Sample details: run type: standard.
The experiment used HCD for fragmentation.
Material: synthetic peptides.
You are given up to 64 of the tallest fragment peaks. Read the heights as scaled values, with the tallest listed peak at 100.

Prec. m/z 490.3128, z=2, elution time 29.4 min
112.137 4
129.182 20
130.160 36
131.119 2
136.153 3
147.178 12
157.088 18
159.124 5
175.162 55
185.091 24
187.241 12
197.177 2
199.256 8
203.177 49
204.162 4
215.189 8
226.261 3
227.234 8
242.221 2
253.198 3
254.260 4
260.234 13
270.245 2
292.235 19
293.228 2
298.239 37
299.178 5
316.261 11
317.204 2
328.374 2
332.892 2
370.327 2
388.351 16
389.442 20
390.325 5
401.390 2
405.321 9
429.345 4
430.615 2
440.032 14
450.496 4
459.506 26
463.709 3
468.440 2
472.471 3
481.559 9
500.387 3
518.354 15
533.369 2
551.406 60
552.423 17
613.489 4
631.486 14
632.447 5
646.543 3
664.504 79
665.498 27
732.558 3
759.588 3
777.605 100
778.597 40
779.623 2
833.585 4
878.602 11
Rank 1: TTLLYKLK
Estimated probability: 0.60
Close rivals: none close
Measured neutral mass: 978.611 Da
Fragment ions: {"b_2-H2O": 185.091}